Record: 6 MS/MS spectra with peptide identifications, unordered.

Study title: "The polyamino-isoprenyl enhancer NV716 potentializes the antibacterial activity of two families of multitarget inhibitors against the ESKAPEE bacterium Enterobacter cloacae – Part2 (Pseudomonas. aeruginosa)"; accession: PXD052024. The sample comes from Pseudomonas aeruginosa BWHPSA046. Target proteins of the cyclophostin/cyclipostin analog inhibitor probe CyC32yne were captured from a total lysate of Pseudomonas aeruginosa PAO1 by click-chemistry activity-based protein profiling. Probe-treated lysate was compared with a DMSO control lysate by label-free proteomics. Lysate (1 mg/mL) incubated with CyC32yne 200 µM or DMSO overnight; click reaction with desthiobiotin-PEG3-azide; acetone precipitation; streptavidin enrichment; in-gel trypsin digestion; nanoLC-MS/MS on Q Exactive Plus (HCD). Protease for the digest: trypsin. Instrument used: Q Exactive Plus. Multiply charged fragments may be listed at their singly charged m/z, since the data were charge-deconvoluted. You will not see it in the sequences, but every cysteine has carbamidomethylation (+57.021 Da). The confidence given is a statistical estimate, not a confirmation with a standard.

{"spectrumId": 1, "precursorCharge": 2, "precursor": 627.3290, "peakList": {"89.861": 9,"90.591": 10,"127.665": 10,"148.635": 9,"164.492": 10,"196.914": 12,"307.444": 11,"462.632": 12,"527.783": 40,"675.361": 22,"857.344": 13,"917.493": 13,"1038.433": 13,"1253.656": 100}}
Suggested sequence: AQHGGKPFQQR
Conf.: 90%
PTMs: none | Share of listed intensity explained: 62% | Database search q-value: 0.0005
Peak assignments:
1253.656	precursor
527.783	y9(2+)
675.361	y5
917.493	y8

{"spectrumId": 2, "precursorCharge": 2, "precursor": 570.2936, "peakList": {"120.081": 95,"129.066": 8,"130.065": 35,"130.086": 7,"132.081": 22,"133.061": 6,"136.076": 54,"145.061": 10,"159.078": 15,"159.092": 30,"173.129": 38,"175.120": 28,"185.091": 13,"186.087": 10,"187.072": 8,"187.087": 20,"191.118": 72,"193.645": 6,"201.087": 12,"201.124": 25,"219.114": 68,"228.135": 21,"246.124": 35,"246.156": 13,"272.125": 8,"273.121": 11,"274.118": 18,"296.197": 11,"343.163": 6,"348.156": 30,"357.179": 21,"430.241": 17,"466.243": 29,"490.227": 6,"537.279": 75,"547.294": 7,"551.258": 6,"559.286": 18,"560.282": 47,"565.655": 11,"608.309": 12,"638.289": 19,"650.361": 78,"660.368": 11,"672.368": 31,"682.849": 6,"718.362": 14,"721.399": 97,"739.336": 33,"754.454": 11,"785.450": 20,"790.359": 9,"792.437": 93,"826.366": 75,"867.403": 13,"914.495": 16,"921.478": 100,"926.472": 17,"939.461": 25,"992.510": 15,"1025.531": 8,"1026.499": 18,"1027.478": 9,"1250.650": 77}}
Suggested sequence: FAEAALAYQR
Conf.: 99%
PTMs: none | Share of listed intensity explained: 49% | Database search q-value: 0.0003
Peak assignments:
921.478	y8
721.399	y6
120.081	imm. F
792.437	y7
650.361	y5
537.279	y4
191.118	a2
219.114	b2
136.076	imm. Y
348.156	b3
466.243	y3
175.120	y1
992.510	y9
201.087	AE internal
272.125	AEA internal
490.227	b5
343.163	AEAA internal

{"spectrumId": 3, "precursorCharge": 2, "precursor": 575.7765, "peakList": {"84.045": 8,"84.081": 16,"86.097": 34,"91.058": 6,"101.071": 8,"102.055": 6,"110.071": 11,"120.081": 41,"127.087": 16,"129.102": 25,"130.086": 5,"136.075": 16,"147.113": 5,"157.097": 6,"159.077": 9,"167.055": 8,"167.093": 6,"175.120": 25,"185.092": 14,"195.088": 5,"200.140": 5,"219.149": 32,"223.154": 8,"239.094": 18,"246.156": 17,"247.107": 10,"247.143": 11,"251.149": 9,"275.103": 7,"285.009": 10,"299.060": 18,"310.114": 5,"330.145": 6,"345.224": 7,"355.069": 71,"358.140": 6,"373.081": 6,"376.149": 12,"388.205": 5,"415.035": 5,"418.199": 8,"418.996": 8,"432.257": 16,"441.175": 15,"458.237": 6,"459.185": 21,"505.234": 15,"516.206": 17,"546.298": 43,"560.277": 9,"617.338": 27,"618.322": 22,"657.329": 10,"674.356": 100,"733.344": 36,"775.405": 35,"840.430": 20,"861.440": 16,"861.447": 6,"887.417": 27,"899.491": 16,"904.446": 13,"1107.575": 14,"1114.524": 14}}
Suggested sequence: [-17.0265]-QYTTGANSVAR
Conf.: 99%
PTMs: cyclisation to pyroglutamate on the N-terminus | Share of listed intensity explained: 37% | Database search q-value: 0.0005
Peak assignments:
674.356	y7
546.298	y5
775.405	y8
617.338	y6
175.120	y1
459.185	b4-18
246.156	y2
516.206	b5-18
136.075	imm. Y
432.257	y4
376.149	b3
247.107	a2
657.329	y7-17
84.045	a1
101.071	imm. Q
275.103	b2
345.224	y3
358.140	b3-18
388.205	y8(2+)

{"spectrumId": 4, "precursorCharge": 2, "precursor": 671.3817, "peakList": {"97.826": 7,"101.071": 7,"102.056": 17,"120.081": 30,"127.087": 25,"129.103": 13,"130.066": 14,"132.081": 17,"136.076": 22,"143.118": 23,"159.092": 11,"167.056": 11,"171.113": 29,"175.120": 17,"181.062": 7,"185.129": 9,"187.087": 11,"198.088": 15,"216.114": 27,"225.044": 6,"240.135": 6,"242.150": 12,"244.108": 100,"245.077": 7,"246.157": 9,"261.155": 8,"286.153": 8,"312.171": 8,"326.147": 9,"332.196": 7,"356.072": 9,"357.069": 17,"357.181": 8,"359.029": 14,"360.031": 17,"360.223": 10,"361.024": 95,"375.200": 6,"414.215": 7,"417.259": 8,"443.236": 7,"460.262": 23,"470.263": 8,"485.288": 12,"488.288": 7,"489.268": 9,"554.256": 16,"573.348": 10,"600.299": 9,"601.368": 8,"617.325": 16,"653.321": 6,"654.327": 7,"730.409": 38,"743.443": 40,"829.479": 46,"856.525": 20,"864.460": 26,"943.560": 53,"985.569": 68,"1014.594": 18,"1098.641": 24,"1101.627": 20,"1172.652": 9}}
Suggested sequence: GWLGVVIQEVNK
Conf.: 99%
PTMs: none | Share of listed intensity explained: 35% | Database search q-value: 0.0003
Peak assignments:
244.108	b2
985.569	y9
829.479	y7
730.409	y6
216.114	a2
1098.641	y10
102.056	imm. E
617.325	y5
129.103	y1-18
159.092	imm. W
360.223	y3
600.299	y5-17
489.268	y4
470.263	VIQE internal
261.155	y2
101.071	imm. Q
414.215	b4

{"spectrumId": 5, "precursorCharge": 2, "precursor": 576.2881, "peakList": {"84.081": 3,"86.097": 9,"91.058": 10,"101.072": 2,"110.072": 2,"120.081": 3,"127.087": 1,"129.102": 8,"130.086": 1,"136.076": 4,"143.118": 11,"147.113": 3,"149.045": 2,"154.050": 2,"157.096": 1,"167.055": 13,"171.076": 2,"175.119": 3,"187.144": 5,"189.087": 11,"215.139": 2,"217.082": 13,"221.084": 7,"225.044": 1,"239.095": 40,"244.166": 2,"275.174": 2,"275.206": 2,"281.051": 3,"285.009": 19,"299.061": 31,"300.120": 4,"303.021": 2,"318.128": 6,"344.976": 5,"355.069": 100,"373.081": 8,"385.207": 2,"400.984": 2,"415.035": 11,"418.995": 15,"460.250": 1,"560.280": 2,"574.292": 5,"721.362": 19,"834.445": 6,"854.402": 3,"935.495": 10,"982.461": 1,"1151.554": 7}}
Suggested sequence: SETLFNNAQK
Conf.: 99%
PTMs: none | Share of listed intensity explained: 25% | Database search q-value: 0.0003
Peak assignments:
721.362	y6
217.082	b2
189.087	a2
935.495	y8
86.097	imm. L/I
129.102	y1-18
318.128	b3
834.445	y7
574.292	y5
300.120	b3-18
84.081	imm. K-17
147.113	y1
120.081	imm. F
101.072	imm. Q
275.174	y2
130.086	y1-17
460.250	y4

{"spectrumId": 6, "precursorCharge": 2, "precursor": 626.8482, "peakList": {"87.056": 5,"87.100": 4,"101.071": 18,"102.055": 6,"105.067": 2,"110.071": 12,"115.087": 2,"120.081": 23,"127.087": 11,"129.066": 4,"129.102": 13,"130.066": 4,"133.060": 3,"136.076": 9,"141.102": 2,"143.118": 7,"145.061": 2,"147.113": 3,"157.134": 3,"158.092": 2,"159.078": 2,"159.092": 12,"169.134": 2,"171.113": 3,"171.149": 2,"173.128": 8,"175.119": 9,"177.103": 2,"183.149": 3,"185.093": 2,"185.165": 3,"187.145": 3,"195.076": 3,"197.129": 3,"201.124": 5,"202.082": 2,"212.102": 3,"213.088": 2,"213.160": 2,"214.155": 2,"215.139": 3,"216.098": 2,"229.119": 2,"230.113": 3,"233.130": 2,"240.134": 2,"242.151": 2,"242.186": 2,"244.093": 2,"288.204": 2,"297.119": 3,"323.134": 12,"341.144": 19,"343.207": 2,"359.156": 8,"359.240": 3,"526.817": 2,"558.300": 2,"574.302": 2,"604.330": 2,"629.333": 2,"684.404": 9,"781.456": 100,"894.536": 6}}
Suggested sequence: ETQLPPIDALR
Conf.: 99%
PTMs: none | Share of listed intensity explained: 51% | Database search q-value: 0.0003
Peak assignments:
781.456	y7
341.144	b3-18
101.071	imm. Q
175.119	y1
684.404	y6
359.156	b3
102.055	a1
894.536	y8
201.124	ID-28 internal
359.240	y3
212.102	TQ-18 internal
230.113	TQ internal
242.151	QL internal
213.088	b2-18
229.119	ID internal
214.155	QL-28 internal
288.204	y2
158.092	y1-17